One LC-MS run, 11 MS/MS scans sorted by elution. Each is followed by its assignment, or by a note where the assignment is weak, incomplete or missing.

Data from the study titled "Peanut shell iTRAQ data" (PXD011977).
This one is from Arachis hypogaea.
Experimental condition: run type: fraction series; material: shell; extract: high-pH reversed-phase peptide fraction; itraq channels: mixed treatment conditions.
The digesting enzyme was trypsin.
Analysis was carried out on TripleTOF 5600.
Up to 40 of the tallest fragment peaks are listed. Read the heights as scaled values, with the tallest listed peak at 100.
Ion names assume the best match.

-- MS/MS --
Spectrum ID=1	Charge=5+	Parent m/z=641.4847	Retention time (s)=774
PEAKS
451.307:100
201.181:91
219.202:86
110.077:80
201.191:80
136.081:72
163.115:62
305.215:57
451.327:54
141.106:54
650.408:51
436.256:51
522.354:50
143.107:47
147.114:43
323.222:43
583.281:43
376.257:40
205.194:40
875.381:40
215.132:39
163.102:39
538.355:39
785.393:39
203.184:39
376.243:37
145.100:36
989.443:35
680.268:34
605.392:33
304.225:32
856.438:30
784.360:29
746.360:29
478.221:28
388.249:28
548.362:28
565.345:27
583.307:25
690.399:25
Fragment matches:
451.33  y1
548.36  y2
605.39  y3
436.26  b1
305.22  cleaved tag
Assignment: [iTRAQ8plex]-MYQGAGGEPGGSMDEDGPAAGSGSGAGPK[iTRAQ8plex]
Posterior probability: 60%
Alternative assignments: none of these (confidence 40%)
Neutral mass: 3202.387 Da

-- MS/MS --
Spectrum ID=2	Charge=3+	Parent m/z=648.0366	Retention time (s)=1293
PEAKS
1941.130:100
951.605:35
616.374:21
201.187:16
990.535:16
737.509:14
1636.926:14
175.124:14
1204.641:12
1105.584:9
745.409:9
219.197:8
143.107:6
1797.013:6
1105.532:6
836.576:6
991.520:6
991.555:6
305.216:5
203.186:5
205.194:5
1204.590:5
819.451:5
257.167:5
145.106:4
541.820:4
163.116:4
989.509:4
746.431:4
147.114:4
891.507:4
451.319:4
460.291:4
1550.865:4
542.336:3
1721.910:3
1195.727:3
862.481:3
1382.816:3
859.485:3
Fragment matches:
616.37  y6
991.52  y9
737.51  b1
836.58  b2
951.61  b3
Assignment: [iTRAQ8plex]-K[iTRAQ8plex]VDM[Oxidation]LDGVSVVR
Posterior probability: 90%
PTMs: an iTRAQ 8-plex tag on the N-terminus, an iTRAQ 8-plex tag on K1 and oxidation on M4
Precursor error: -15.4 ppm
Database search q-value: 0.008
Neutral mass: 1941.088 Da

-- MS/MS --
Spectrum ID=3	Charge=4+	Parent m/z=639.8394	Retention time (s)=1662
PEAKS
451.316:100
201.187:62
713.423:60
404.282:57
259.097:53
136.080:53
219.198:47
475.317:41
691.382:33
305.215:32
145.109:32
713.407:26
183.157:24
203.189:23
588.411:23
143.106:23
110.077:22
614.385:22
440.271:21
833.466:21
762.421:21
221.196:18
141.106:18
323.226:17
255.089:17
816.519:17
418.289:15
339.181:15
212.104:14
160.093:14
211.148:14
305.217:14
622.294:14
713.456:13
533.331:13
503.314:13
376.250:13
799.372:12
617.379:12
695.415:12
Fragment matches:
451.32  y1
614.39  y2
404.28  b1
475.32  b2
588.41  b3
816.52  b5
305.22  cleaved tag
Assignment: [iTRAQ8plex]-VALIDPYHDPPSTMTYK[iTRAQ8plex]
Posterior probability: 90%
PTMs: an iTRAQ 8-plex tag on the N-terminus and an iTRAQ 8-plex tag on K17
Precursor error: -10.6 ppm
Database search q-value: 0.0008
Neutral mass: 2555.328 Da

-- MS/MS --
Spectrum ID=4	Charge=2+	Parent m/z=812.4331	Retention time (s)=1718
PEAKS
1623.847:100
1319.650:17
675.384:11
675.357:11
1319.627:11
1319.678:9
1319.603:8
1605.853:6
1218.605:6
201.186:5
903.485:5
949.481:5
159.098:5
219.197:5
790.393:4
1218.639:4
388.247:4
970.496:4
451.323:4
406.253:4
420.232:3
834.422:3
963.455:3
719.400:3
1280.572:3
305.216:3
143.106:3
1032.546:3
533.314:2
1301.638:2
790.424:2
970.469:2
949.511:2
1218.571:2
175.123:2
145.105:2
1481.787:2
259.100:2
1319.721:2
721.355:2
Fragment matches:
675.38  y7
790.39  y8
903.49  y9
1032.55  y10
1218.61  y11
406.25  b1
949.48  b5
1623.85  precursor
Assignment: [iTRAQ8plex]-TWELDVGGLSSR
Posterior probability: 90%
PTMs: an iTRAQ 8-plex tag on the N-terminus
Precursor error: -3.3 ppm
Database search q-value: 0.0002
Neutral mass: 1622.852 Da

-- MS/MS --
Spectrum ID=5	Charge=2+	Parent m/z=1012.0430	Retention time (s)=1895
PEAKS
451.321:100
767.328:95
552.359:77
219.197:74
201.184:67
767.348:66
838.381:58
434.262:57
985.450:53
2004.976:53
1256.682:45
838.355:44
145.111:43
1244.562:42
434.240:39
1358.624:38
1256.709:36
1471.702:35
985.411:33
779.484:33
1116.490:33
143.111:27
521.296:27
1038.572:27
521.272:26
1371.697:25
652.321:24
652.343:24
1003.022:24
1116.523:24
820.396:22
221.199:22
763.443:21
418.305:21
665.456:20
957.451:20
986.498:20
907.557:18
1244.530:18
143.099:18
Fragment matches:
451.32  y1
552.36  y2
665.46  y3
779.48  y4
907.56  y5
1038.57  y6
1256.71  y8
1371.70  y9
434.26  b1
521.30  b2
652.32  b3
767.35  b4
838.38  b5
985.45  b6
1116.49  b7
1244.56  b8
1358.62  b9
1471.70  b10
820.40  b5-H2O
1003.02  precursor-H2O^2+
Assignment: [iTRAQ8plex]-ESMDAFMQNITK[iTRAQ8plex]
Posterior probability: 99%
PTMs: an iTRAQ 8-plex tag on the N-terminus and an iTRAQ 8-plex tag on K12
Precursor error: +16.7 ppm
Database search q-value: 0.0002
Neutral mass: 2022.071 Da

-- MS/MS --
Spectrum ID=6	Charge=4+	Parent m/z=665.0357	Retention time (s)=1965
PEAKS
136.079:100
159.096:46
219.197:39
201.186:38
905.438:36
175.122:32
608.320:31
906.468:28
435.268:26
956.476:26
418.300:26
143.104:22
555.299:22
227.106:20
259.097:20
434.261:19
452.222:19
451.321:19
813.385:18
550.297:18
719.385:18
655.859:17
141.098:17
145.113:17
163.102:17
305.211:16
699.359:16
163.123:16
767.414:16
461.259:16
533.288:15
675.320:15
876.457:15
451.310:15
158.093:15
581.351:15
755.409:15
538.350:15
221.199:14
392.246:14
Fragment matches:
175.12  y1
452.22  y4
608.32  y6
956.48  y10
392.25  b1
699.36  b4
158.09  y1-NH3
461.26  b2-H2O
136.08  immonium Y
Assignment: [iTRAQ8plex]-SSYGGGYGDAYDGFGGSFGVGGYR
Posterior probability: 90%
PTMs: an iTRAQ 8-plex tag on the N-terminus
Precursor error: -23.9 ppm
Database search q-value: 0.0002
Neutral mass: 2656.114 Da

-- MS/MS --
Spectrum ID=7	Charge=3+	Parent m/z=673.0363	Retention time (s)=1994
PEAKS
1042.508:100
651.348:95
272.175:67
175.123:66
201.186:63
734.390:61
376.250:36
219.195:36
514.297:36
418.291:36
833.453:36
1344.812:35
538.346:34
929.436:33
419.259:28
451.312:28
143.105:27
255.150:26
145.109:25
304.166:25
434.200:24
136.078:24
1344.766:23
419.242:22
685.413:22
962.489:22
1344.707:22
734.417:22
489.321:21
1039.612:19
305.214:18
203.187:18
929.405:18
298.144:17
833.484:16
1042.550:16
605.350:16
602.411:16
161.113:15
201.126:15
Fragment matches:
451.31  y1
538.35  y2
685.41  y3
419.26  b1
605.35  b3
734.39  b4
833.45  b5
962.49  b6
Assignment: [iTRAQ8plex]-NVSEVEVSALFSK[iTRAQ8plex]
Posterior probability: 99%
PTMs: an iTRAQ 8-plex tag on the N-terminus and an iTRAQ 8-plex tag on K13
Precursor error: -23.9 ppm
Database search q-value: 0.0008
Neutral mass: 2016.087 Da

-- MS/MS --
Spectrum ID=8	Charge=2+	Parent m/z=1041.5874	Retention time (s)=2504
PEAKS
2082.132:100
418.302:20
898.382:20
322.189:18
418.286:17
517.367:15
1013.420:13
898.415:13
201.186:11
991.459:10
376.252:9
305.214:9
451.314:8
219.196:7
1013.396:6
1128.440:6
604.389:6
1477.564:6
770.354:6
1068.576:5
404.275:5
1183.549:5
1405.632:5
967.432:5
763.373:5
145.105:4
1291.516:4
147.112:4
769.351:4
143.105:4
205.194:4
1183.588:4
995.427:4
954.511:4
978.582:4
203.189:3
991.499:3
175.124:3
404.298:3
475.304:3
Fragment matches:
451.31  y1
978.58  y6
404.28  b1
763.37  b4
991.50  b6
1405.63  b10
2082.13  precursor
Assignment: [iTRAQ8plex]-VEDDLDIGEDLLK[iTRAQ8plex]
Posterior probability: 90%
PTMs: an iTRAQ 8-plex tag on the N-terminus and an iTRAQ 8-plex tag on K13
Precursor error: +12.0 ppm
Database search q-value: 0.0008
Neutral mass: 2081.160 Da

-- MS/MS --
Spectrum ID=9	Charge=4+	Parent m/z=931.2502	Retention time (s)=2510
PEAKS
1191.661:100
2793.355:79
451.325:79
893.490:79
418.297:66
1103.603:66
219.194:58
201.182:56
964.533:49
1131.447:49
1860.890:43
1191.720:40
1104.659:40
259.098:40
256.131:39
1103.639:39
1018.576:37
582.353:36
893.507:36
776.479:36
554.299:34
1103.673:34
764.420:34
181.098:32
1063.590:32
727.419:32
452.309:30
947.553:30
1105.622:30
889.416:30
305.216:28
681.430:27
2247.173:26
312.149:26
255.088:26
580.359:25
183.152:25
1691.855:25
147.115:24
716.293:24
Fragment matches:
451.33  y1
582.35  y2
681.43  y3
893.51  y5
1103.64  y7
256.13  b3
554.30  b6
1191.66  b12
Assignment: [Acetyl]-AAAAARPLVTVQPLDGDM[Oxidation]ATDAQPTVPLPDVMK[iTRAQ8plex]
Posterior probability: 90%
PTMs: acetylation on the N-terminus, oxidation on M18 and an iTRAQ 8-plex tag on K33
Precursor error: +9.2 ppm
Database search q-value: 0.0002
Neutral mass: 3720.972 Da

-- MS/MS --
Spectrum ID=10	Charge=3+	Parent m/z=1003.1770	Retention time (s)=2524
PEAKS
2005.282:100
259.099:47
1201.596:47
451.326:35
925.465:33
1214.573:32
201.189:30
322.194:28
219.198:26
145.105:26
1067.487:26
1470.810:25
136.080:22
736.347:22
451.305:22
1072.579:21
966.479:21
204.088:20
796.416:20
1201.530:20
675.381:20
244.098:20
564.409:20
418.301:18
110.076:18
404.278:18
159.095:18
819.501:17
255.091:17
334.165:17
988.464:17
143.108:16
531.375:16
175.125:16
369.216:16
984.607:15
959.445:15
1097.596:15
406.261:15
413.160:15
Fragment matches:
1067.49  y9
1214.57  y10
406.26  b1
796.42  b4
1072.58  b6
1201.60  b7
959.45  y17-H2O^2+
Assignment: [iTRAQ8plex]-TFNEYLEPLASSHFTTEGEVEFR
Posterior probability: 90%
PTMs: an iTRAQ 8-plex tag on the N-terminus
Precursor error: +17.9 ppm
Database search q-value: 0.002
Neutral mass: 3006.509 Da

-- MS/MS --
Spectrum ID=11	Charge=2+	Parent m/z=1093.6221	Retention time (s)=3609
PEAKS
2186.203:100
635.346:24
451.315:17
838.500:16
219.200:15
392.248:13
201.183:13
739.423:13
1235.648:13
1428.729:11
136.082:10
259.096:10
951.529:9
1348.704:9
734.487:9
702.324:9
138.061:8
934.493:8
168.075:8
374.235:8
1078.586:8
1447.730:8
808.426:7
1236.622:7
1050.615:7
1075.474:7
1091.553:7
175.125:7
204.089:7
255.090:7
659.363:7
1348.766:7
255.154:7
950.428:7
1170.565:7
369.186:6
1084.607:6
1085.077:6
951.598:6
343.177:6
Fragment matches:
635.35  y5
934.49  y8
1235.65  y11
1348.70  y12
392.25  b1
739.42  b4
838.50  b5
951.60  b6
1084.61  precursor-H2O^2+
1085.08  precursor-NH3^2+
2186.20  precursor
Assignment: [iTRAQ8plex]-SFSLVIVSDALDYLSPR
Posterior probability: 90%
PTMs: an iTRAQ 8-plex tag on the N-terminus
Precursor error: +16.4 ppm
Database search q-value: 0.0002
Neutral mass: 2185.230 Da